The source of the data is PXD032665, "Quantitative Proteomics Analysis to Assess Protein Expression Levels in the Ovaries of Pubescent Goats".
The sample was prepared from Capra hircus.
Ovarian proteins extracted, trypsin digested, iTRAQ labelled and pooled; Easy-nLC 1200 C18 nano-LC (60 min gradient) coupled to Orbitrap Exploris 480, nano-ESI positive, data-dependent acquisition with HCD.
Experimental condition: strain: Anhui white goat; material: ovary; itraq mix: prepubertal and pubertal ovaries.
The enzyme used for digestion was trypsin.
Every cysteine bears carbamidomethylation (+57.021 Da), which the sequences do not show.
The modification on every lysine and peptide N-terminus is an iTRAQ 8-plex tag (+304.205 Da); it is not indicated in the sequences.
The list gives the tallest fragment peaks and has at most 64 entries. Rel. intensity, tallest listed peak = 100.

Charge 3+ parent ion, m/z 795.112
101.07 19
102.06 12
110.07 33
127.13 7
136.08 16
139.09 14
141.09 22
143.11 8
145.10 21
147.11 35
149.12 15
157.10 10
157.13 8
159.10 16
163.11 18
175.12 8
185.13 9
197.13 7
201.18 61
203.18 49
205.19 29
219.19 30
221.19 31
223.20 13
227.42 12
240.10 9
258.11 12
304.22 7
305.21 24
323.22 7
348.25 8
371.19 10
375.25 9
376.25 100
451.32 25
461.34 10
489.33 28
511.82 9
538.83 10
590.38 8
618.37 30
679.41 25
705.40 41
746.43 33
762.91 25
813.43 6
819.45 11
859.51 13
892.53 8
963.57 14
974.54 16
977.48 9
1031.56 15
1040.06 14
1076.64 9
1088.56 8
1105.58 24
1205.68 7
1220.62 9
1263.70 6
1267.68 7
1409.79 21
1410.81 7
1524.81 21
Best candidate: ALEQLDGFELAGRPMK
Estimated confidence: 0.99
Chemical formula: C92[13C]14H175N27[15N]2O30S; Bonds covered: 13 of 15; Observed mass: 2382.314 Da
Matched peaks:
101.07 19 imm. Q
102.06 12 imm. E
110.07 33 n/a
127.13 7 n/a
136.08 16 n/a
139.09 14 n/a
141.09 22 n/a
143.11 8 n/a
145.10 21 n/a
147.11 35 n/a
149.12 15 n/a
157.10 10 n/a
157.13 8 int LA-CO
159.10 16 n/a
163.11 18 n/a
175.12 8 n/a
185.13 9 int LA
197.13 7 n/a
201.18 61 n/a
203.18 49 n/a
205.19 29 n/a
219.19 30 n/a
221.19 31 n/a
223.20 13 n/a
227.42 12 n/a
240.10 9 n/a
258.11 12 int EQ
304.22 7 n/a
305.21 24 intact tag
323.22 7 n/a
348.25 8 a1
371.19 10 int LEQ
375.25 9 n/a
376.25 100 b1
451.32 25 y1
461.34 10 a2
489.33 28 b2
511.82 9 n/a
538.83 10 y7++
590.38 8 a3
618.37 30 b3
679.41 25 y3
705.40 41 y10++
746.43 33 b4
762.91 25 y11++
813.43 6 n/a
819.45 11 y12++
859.51 13 b5
892.53 8 y5
963.57 14 y6
974.54 16 b6
977.48 9 n/a
1031.56 15 b7
1040.06 14 n/a
1076.64 9 y7
1088.56 8 n/a
1105.58 24 n/a
1205.68 7 y8
1220.62 9 n/a
1263.70 6 n/a
1267.68 7 n/a
1409.79 21 y10
1410.81 7 n/a
1524.81 21 y11